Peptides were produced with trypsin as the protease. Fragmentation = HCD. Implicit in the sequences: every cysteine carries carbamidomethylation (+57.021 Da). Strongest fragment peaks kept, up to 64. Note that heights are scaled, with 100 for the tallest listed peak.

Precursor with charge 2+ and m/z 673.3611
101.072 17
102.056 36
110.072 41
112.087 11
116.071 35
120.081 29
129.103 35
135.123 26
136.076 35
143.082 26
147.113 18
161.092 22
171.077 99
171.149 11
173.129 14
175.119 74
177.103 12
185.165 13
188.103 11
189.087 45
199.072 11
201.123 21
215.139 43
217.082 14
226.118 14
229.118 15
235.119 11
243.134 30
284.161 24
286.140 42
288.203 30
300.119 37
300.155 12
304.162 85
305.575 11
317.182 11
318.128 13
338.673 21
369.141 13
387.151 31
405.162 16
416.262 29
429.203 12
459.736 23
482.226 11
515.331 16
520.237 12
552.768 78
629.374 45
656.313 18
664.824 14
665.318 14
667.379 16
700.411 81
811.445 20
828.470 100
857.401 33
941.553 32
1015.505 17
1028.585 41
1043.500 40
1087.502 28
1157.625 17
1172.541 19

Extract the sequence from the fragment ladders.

Precursor m/z 673.3611 at 2+ works out to 1344.708 Da neutral mass.

y ions read from the C-terminal end; the starting point is water plus a proton (19.018):
y2 288.203: +269.185 = a gap (could be L/I + R, in either order)
y3 416.262: +128.059 = Q
y4 515.331: +99.069 = V
y5 629.374: +114.043 = N
y6 700.411: +71.037 = A
y7 828.470: +128.059 = Q
y8 941.553: +113.083 = L/I
y9 1028.585: +87.032 = S
y10 1157.625: +129.040 = E
Intact peptide (MH+) less the final y ion: 188.09 = a gap (could be S + T, in either order)

b series, read from the N-terminus, starting from a proton (1.007):
b2 189.087: +188.080 = a gap (could be G + M, or S + T, in either order)
b3 318.128: +129.041 = E
b4 405.162: +87.034 = S

What the steps support is <gap 188.080>ESLQANVQ<gap 269.185>; they leave the rest open. Each L may be isoleucine.

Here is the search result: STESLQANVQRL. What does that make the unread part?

Gap 188.080 -> ST (188.080)
Gap 269.185 -> RL (269.185)
Total: 1344.700 Da calculated, 1344.708 Da from the precursor.

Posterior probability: 99%
Identified fragments: {"828.470": "y7+", "171.077": "b2-H2O+", "700.411": "y6+", "629.374": "y5+", "189.087": "b2+", "1028.585": "y9+", "300.119": "b3-H2O+", "102.056": "E immonium", "941.553": "y8+", "387.151": "b4-H2O+", "288.203": "y2+", "416.262": "y3+", "161.092": "a2+", "811.445": "y7-NH3+", "101.072": "Q immonium", "1157.625": "y10+", "405.162": "b4+", "515.331": "y4+", "318.128": "b3+", "112.087": "R-NH3 immonium"}